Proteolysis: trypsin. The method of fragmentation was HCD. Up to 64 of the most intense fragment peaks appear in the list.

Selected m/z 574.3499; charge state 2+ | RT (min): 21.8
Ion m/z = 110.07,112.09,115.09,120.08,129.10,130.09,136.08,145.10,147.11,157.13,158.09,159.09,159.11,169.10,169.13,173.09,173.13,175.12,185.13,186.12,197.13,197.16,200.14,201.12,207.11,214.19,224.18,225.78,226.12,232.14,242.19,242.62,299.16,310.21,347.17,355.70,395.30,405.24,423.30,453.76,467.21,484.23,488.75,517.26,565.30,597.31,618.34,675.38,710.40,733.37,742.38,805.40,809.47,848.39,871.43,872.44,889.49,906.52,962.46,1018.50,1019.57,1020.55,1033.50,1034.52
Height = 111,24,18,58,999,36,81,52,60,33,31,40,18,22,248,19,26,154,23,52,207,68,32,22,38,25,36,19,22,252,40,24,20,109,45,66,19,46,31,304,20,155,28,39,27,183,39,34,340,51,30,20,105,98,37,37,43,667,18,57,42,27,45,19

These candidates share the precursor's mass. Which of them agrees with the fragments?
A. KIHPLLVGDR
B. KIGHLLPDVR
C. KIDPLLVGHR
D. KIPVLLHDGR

D = KIPVLLHDGR.

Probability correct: 99%
Fragment annotation: H immonium (110.07), R-NH3 immonium (112.09), y1-NH3 (158.09), PV-CO internal (169.13), y1 (175.12), PV internal (197.13), a2 (214.19), b2-H2O (224.18), y2 (232.14), b2 (242.19), y5 2+ (299.16), IPV internal (310.21), y3 (347.17), y6 2+ (355.70), y7 2+ (405.24), IPVL internal (423.30), y8 2+ (453.76), y4-NH3 (467.21), y4 (484.23), y5 (597.31), PVLLHD internal (675.38), y6 (710.40), y7 (809.47), y8-NH3 (889.49), y8 (906.52)